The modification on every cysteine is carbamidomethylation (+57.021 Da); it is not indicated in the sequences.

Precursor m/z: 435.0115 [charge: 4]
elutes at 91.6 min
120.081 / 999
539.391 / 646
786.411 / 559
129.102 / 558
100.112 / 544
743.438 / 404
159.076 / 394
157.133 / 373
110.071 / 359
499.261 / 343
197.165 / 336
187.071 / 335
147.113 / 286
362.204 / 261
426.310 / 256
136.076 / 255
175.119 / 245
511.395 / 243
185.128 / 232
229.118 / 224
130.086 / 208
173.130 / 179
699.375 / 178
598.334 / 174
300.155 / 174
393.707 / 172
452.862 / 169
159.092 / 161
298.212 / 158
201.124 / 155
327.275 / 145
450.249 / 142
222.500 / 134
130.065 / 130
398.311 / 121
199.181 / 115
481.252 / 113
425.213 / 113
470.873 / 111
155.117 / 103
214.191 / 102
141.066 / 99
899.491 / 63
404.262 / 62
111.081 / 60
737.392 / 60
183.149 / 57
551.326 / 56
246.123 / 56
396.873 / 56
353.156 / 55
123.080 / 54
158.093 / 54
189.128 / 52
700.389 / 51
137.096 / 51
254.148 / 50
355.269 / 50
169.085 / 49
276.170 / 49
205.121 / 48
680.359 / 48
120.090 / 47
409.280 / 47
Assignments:
ion	m/z
y1+ +K	147.113
y3+ +SQ	362.204
y4+ +H	499.261
y5+ +V	598.334
y6+ +T	699.375
y7+ +S	786.411
y7++	393.707
y8+ +L	899.491
y8++	450.249
b3+ +KIL	355.269
b4+ +A	426.310
b5+ +L	539.391
y1-H2O+	129.102
y1-NH3+	130.086
y4-H2O+	481.252
b4-NH3+	409.280
a2+	214.191
a3+	327.275
a4+	398.311
a5+	511.395
internal-ILA	298.212
internal-LDA	300.155
internal-HSQ	353.156
internal-STVH	425.213
imm. H	110.071
Proposed sequence: KILALLDALSTVHSQK (confidence 99%)
Mods: none | Chemical formula: C78H137N21O23 | Monoisotopic mass: 1736.0196 Da | Precursor mass error: -1.6 ppm | Intensity explained: 45% | Protein: Ribosome biogenesis protein BMS1 homolog (BMS1, Q14692) | Precursor neutral mass: 1736.017 Da | Order not fixed by the main ion series: K1-L3, L6-A8, S14-Q15

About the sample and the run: The sample comes from Homo sapiens. Experimental condition: material: colon tissue; method: LC-MS/MS, Q Exactive HF. Protease: trypsin. Fragmentation technique: HCD.